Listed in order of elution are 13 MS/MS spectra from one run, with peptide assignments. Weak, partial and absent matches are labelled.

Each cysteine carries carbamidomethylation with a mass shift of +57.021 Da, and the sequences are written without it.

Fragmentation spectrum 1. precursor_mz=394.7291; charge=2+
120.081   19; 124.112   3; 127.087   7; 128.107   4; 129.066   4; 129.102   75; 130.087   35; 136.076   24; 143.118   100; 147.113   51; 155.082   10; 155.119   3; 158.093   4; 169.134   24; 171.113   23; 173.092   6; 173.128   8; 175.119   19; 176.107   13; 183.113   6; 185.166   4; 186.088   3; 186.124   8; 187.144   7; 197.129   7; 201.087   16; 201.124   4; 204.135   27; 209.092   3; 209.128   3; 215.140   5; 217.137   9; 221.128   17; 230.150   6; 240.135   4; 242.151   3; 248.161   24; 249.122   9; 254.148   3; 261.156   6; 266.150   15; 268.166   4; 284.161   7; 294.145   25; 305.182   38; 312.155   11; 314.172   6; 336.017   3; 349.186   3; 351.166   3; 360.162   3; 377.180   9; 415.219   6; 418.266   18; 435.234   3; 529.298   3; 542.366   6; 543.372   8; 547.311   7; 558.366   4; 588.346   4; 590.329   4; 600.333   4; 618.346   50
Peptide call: AVAELTGK (prob. 0.95)
Intensity explained: 59%
Peak annotations: 143.118 is a2, 129.102 is y1-H2O, 147.113 is y1, 618.346 is y6, 305.182 is y3, 130.087 is y1-NH3, 204.135 is y2, 171.113 is b2, 418.266 is y4, 201.087 is int. AE, 186.124 is y2-H2O, 197.129 is int. LT-H2O, 187.144 is int. LT-CO, 547.311 is y5, 173.092 is int. AE-CO, 314.172 is int. AEL, 415.219 is int. AELT, 215.140 is int. LT, 600.333 is y6-H2O, 201.124 is y4-NH3²⁺, 242.151 is b3, 529.298 is y5-H2O

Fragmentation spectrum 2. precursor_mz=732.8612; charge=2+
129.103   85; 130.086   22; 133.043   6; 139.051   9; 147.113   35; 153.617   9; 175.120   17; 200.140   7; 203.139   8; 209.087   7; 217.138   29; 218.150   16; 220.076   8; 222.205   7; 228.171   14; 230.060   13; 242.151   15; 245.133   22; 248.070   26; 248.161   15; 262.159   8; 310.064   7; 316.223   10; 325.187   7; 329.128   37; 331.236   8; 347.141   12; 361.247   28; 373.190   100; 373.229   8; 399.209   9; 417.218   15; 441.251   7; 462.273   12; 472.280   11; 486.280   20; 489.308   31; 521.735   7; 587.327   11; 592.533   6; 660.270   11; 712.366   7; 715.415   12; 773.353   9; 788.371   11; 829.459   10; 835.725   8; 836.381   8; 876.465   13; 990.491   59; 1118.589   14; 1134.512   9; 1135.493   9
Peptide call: CSVKPTNSMEIAK (prob. 0.90)
Intensity explained: 41%
Peak annotations: 129.103 is y1-H2O, 990.491 is y9, 329.128 is b3-H2O, 147.113 is y1, 248.070 is b2, 130.086 is y1-NH3, 218.150 is y2, 1118.589 is y10, 230.060 is b2-H2O, 347.141 is b3, 660.270 is int. PTNSME, 1134.512 is b10, 331.236 is y3, 220.076 is a2, 200.140 is y2-H2O, 133.043 is a1

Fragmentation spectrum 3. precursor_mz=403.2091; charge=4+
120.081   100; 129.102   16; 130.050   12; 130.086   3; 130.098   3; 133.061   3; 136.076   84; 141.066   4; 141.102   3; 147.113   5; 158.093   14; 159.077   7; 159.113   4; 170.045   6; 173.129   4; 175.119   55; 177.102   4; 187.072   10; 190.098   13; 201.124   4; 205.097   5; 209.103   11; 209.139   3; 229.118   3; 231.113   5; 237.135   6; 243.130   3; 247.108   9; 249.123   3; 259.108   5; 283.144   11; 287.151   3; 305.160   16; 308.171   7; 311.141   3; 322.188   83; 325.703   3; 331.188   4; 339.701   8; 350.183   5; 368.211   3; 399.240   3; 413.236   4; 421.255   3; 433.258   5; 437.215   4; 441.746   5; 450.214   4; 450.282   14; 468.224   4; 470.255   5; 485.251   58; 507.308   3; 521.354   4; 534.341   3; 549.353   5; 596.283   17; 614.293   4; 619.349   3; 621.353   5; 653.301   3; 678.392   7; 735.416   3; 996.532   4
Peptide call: no confident match

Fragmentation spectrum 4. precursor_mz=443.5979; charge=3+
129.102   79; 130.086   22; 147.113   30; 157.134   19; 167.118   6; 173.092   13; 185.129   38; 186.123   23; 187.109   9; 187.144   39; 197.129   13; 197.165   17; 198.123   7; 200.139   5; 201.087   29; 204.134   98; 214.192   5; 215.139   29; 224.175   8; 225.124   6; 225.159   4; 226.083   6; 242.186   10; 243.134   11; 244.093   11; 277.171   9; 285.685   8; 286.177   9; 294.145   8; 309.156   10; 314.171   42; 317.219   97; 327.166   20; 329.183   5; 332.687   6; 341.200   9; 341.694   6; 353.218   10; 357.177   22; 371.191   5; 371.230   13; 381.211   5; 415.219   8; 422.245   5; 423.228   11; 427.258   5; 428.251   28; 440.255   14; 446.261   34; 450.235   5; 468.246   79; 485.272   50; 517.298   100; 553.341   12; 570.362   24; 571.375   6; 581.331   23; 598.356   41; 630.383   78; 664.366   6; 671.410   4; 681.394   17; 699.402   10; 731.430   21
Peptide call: QISKIEKQLNK (prob. 0.35)
Peak annotations: 129.102 is y1-H2O, 485.272 is y4-NH3, 147.113 is y1, 428.251 is y7-NH3²⁺, 570.362 is b5, 130.086 is y1-NH3, 681.394 is b6-H2O, 440.255 is b4-NH3, 371.230 is int. KIE, 553.341 is b5-NH3, 699.402 is b6, 353.218 is int. KIE-H2O, 277.171 is b5-NH3²⁺, 341.200 is b6-H2O²⁺, 285.685 is b5²⁺, 225.124 is b2-NH3, 341.694 is b6-NH3²⁺, 329.183 is b3, 671.410 is a6

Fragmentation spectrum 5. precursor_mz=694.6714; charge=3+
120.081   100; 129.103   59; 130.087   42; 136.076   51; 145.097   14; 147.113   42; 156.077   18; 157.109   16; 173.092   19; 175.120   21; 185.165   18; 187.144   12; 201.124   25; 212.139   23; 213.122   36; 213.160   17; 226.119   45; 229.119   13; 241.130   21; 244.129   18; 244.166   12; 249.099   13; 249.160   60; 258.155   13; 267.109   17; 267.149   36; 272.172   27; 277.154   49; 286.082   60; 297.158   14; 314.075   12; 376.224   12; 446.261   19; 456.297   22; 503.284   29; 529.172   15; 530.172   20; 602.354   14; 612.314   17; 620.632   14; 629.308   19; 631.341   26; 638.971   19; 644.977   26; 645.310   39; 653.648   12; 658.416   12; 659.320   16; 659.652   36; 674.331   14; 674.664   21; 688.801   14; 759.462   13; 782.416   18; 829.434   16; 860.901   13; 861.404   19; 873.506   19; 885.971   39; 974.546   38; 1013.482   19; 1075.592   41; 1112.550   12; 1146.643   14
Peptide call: not identified

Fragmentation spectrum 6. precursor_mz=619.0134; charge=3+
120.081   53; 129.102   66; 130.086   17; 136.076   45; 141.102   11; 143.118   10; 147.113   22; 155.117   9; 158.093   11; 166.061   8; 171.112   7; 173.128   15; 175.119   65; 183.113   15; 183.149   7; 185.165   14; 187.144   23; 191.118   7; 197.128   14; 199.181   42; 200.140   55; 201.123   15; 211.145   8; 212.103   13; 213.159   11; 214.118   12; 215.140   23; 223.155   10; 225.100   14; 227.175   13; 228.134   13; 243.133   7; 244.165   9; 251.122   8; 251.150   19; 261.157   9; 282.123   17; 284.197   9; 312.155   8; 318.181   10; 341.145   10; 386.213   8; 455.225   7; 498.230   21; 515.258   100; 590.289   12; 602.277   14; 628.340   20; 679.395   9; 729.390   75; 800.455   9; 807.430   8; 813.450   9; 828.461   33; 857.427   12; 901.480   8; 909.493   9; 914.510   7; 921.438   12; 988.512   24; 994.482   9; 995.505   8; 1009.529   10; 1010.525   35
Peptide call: NLKDKVDTLVTIPNER (prob. 0.99)
Intensity explained: 34%
Peak annotations: 515.258 is y4, 729.390 is y6, 175.119 is y1, 200.140 is a2, 828.461 is y7, 498.230 is y4-NH3, 628.340 is y5, 228.134 is b2, 158.093 is y1-NH3, 341.145 is int. PNE, 813.450 is b7

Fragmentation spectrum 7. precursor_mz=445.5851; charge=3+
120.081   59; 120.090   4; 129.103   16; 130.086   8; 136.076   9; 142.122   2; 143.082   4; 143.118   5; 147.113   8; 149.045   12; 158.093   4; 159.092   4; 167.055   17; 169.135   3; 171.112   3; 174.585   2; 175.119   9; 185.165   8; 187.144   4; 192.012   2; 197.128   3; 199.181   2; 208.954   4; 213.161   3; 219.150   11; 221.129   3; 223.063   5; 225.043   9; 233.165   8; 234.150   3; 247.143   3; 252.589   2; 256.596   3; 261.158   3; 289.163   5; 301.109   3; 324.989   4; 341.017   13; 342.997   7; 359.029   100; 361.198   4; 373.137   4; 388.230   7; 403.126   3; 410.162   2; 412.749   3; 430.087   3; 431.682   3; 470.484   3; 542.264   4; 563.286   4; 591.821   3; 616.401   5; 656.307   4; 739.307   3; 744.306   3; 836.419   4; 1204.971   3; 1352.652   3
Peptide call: unidentified

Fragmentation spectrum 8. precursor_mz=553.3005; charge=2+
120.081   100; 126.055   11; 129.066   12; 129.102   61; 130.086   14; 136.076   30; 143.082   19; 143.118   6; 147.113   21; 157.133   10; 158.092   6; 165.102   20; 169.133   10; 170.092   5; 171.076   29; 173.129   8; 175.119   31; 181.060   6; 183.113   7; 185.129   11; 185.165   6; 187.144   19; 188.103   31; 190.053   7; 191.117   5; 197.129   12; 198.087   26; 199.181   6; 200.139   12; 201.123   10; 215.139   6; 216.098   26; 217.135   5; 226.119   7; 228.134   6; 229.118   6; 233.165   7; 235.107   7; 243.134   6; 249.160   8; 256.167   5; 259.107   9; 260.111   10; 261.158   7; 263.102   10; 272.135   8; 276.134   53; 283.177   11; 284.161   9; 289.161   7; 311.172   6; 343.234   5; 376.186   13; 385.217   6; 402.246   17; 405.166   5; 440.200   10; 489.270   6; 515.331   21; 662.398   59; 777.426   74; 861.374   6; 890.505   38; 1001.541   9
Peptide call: NTIDFLLNR (prob. 0.90)
Intensity explained: 56%
Peak annotations: 120.081 is immonium F, 777.426 is y6, 662.398 is y5, 890.505 is y7, 188.103 is a2, 175.119 is y1, 216.098 is b2, 198.087 is b2-H2O, 515.331 is y4, 187.144 is int. TI-CO, 402.246 is y3, 376.186 is int. IDF, 200.139 is int. LN-CO, 197.129 is int. TI-H2O, 263.102 is int. DF, 201.123 is int. ID-CO, 272.135 is y2-NH3, 233.165 is int. FL-CO, 289.161 is y2, 235.107 is int. DF-CO, 261.158 is int. FL, 228.134 is int. LN, 158.092 is y1-NH3, 215.139 is int. TI, 229.118 is int. ID, 311.172 is b3-H2O, 385.217 is y3-NH3, 489.270 is int. IDFL

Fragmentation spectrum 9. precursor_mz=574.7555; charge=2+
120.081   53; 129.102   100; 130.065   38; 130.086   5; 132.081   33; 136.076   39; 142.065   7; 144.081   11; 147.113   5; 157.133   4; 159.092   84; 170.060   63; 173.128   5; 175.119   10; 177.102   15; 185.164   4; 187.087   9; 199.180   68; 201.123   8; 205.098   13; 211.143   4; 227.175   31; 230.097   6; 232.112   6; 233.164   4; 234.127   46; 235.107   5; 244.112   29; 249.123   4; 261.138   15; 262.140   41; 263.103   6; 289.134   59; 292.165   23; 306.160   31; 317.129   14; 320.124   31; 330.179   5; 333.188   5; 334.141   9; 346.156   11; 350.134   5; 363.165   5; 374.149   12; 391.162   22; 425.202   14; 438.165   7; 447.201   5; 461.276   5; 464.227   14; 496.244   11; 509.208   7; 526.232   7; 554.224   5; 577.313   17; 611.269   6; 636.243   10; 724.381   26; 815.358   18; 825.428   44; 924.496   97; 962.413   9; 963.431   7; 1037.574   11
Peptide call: WFGFDAYKD (prob. 0.95)
Intensity explained: 28%
Peak annotations: 159.092 is immonium W, 120.081 is immonium F, 262.140 is y2, 136.076 is immonium Y, 320.124 is int. GFD, 306.160 is a2, 391.162 is int. GFDA, 815.358 is y7, 425.202 is y3, 496.244 is y4, 334.141 is int. FDA, 962.413 is y8, 611.269 is y5, 350.134 is int. DAY

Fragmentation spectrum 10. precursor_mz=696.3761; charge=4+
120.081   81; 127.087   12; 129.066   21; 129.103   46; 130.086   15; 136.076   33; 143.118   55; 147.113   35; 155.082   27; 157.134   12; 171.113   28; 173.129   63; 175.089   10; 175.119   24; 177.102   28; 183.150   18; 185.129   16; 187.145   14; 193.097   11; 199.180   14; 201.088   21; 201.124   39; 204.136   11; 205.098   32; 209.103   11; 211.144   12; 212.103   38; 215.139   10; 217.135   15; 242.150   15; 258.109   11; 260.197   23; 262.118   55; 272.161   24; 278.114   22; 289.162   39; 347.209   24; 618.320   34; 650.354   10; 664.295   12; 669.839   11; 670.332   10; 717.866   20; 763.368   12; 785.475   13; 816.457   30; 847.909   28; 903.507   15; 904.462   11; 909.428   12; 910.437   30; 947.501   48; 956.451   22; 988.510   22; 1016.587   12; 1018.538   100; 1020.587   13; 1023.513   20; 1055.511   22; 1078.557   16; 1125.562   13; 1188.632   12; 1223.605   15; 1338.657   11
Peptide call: unassigned

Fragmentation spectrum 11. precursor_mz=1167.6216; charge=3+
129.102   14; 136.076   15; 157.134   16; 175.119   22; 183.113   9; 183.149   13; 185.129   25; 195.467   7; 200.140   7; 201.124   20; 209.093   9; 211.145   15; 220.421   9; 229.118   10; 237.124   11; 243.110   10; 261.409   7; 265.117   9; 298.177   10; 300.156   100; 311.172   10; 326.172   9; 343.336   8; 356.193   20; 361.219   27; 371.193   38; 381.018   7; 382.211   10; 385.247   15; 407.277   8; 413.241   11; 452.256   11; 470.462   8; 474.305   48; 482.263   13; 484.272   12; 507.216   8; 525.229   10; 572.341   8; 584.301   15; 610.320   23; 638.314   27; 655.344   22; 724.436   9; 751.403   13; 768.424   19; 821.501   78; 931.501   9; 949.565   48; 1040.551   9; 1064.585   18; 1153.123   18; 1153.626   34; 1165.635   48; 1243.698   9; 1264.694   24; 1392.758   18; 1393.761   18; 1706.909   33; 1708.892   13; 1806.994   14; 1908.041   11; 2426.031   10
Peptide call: no confident match

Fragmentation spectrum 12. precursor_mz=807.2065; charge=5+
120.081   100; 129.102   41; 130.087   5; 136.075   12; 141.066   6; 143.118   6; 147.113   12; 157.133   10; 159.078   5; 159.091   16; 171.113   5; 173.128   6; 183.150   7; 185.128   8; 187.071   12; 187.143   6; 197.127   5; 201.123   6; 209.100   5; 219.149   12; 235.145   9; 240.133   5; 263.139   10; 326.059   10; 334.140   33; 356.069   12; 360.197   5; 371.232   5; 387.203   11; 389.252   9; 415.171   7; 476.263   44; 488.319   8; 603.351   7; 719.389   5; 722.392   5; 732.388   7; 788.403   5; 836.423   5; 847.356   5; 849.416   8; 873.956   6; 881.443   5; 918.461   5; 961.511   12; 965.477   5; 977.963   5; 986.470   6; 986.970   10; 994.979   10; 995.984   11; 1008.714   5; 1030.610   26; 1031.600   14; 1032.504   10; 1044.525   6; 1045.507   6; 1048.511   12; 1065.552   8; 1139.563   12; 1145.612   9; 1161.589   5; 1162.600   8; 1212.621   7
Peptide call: unassigned

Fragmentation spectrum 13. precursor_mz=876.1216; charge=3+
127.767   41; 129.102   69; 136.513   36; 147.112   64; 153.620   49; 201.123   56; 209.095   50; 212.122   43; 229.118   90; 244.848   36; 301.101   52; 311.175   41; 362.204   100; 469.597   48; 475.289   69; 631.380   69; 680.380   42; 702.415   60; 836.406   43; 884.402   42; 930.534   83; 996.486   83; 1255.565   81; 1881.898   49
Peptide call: unassigned

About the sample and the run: Sample conditions: organism: Clostridium kluyveri-dominated enrichment culture; material: cell pellet; medium: mineral medium. The peptides result from digestion with trypsin. Acquisition details: instrument Q Exactive, fragmentation HCD.